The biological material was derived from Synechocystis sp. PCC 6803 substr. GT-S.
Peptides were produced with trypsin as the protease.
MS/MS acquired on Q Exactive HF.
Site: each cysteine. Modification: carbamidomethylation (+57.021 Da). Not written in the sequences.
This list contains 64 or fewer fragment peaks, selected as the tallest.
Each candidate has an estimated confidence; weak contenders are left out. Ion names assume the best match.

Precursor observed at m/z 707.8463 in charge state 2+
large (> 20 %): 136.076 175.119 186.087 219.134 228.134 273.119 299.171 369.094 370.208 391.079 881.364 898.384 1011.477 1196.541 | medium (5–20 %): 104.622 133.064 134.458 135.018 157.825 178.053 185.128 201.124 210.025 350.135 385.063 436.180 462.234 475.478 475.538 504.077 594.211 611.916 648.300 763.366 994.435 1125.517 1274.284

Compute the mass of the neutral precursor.
By the relation M = (m/z − 1.00728) × 2, M is 1413.678 Da.

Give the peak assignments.
Imm-Y: 136.076
int. AI: 185.128
b2: 186.087
y2-H2O: 201.124
y2: 219.134
int. IN: 228.134
b3: 273.119
int. AIN: 299.171
int. DYA: 350.135
int. AINA: 370.208
b4: 436.180
int. YAIN: 462.234
b8-NH3: 881.364
b8: 898.384
b9: 1011.477
b10: 1125.517

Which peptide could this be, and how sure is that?
ANSYLDYAINALS - 99%

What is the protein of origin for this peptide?
C-phycocyanin alpha subunit (cpcA, Q54715), residues 150 to 162.

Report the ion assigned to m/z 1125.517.
Peak m/z 1125.517 -> b10: the first 10 residues (ANSYLDYAIN), charge 1+.